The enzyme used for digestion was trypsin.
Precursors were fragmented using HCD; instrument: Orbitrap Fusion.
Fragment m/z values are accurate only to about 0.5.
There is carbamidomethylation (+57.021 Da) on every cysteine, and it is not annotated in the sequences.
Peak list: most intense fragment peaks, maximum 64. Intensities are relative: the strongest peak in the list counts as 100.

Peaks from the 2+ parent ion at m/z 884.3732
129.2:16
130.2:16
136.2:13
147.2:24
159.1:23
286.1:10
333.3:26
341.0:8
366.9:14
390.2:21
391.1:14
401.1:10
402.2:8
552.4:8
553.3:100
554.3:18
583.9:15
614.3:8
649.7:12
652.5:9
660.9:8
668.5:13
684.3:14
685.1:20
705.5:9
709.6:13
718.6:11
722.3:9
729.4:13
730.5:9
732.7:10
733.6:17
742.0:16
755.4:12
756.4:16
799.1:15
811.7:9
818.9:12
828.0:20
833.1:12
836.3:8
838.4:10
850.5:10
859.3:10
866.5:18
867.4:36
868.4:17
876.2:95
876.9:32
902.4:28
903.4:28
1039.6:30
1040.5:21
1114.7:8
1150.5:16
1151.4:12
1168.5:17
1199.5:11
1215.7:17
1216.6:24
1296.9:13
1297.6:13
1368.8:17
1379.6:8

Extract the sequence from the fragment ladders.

Neutral precursor mass: 1766.732 Da, from m/z 884.3732 at charge 2+.

y series, read from the C-terminus, beginning at water plus a proton (19.018):
y1 147.2: +128.2 = K/Q
y2 333.3: +186.1 = W
y3 390.2: +56.9 = G
y4 553.3: +163.1 = Y
y5 668.5: +115.2 = D
y6 755.4: +86.9 = S
y7 902.4: +147.0 = F
y8 1039.6: +137.2 = H
Last y ion to MH+: 728.1 = an unread stretch

b ions in order from the N-terminus, measured from a proton (1.007):
b(n) 286.1: +285.1 = tentatively E + R, or V + W, order unknown
b(n) 401.1: +115.0 = D
b(n) 729.4: +328.3 = an unread stretch
b(n) 866.5: +137.1 = H
b(n) 1215.7: +349.2 = tentatively W + Y, order unknown

So far the sequence reads {285.1}D{328.3}HFSDYGW(K/Q), with masses in place of the unread parts.

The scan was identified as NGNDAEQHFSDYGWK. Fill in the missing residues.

NGN weighs 285.107, for the gap of 285.1.
AEQ weighs 328.138, for the gap of 328.3.
Total: 1766.728 Da calculated, 1766.732 Da from the precursor.

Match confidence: firm
Ions assigned: [(129.2, "y1-H2O"), (130.2, "y1-NH3"), (136.2, "imm. Y"), (147.2, "y1"), (159.1, "imm. W"), (286.1, "b3"), (333.3, "y2"), (390.2, "y3"), (401.1, "b4"), (553.3, "y4"), (554.3, "y4 isotope"), (668.5, "y5"), (684.3, "y11(2+)"), (729.4, "b7"), (742.0, "y12(2+)"), (755.4, "y6"), (799.1, "y13(2+)"), (838.4, "a8"), (866.5, "b8"), (902.4, "y7"), (1039.6, "y8"), (1040.5, "y8 isotope"), (1150.5, "y9-NH3"), (1151.4, "y9-NH3 isotope"), (1215.7, "b11")]